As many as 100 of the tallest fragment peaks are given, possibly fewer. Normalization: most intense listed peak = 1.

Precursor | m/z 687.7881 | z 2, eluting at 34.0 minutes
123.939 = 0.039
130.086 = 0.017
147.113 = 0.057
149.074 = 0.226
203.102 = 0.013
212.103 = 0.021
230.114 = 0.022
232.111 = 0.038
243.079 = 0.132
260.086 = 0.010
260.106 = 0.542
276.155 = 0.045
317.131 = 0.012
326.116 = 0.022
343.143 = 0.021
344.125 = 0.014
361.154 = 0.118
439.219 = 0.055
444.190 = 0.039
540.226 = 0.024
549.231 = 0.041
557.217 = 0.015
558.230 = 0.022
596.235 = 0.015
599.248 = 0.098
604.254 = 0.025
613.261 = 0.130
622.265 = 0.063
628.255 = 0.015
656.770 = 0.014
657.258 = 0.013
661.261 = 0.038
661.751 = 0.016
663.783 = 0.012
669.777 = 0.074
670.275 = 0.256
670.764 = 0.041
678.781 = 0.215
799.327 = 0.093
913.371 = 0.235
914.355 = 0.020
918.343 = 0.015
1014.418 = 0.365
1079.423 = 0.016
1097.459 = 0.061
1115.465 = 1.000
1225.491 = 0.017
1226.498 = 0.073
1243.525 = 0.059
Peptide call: MQTTNEAC[Carbamidomethyl]YEK
Confidence: 99%
Next best: none
Calculated monoisotopic mass: 1373.5592 Da
Precursor mass error: +1.8 ppm
Bonds covered: 9 of 10
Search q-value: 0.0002
Source protein: Pre-mRNA-splicing factor brr2 (brr2, Q9UT24)
Protein positions: 740-750
Species: Schizosaccharomyces pombe
Neutral mass: 1373.562 Da
Fragment matches:
130.09  y1-NH3
147.11  y1
203.10  internal TT
212.10  internal QT-H2O
230.11  internal QT
232.11  a2
243.08  b2-NH3
260.11  b2
276.16  y2
343.14  b3-H2O
344.13  b3-NH3
361.15  b3
439.22  y3
444.19  b4-H2O
549.23  y9-H2O(2+)
558.23  y9(2+)
599.25  y4
613.26  y10-H2O(2+)
622.27  y10(2+)
678.78  precursor-H2O(2+)
799.33  y6
913.37  y7
918.34  b8-H2O
1014.42  y8
1097.46  y9-H2O
1115.47  y9
1226.50  y10-NH3
1243.53  y10

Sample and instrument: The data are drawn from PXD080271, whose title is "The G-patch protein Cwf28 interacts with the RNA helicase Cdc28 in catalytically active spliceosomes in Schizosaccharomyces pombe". organism=Schizosaccharomyces pombe. Experimental condition: strain: h- cwf28-TAP::KanMX4; genotype: Cwf28 C-terminally TAP-tagged; material: tandem affinity purification eluate from cells; treatment: bait: Cwf28-TAP; medium: YE + 5S, 32 °C; extract: tandem affinity purification, tryptic digest. Protease for the digest: trypsin. Fragmentation: HCD; instrument: LTQ Orbitrap Elite.